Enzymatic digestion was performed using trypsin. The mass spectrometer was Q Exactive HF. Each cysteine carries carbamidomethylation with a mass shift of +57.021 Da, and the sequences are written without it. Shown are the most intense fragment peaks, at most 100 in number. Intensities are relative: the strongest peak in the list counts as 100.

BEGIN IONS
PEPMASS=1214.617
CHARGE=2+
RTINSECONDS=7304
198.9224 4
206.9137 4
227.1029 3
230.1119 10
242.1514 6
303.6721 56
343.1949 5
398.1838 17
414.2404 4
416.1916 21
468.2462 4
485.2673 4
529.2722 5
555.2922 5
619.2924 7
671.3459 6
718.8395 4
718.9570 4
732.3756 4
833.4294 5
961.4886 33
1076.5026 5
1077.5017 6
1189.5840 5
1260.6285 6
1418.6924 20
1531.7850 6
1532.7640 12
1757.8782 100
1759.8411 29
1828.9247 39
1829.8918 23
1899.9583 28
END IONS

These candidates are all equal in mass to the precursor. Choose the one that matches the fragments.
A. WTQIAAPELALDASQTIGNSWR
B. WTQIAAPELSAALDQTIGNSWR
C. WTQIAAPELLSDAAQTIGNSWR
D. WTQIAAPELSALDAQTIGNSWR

B = WTQIAAPELSAALDQTIGNSWR. Matching b and y ions: 12 for A, 15 for B, 12 for C and 13 for D.

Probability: 99%
Marked peaks: y16 at 1757.8782; y17 at 1828.9247; y8 at 961.4886; y18 at 1899.9583; b3 at 416.1916; y13 at 1418.6924; b3-H2O at 398.1838; internal TQ at 230.1119; y5 at 619.2924; y11 at 1260.6285; internal QI at 242.1514; y14 at 1531.7850; b6 at 671.3459; y9 isotope at 1077.5017; internal TQI at 343.1949; y9 at 1076.5026; b4 at 529.2722; y10 at 1189.5840; y7 at 833.4294; y6 at 732.3756; internal PE at 227.1029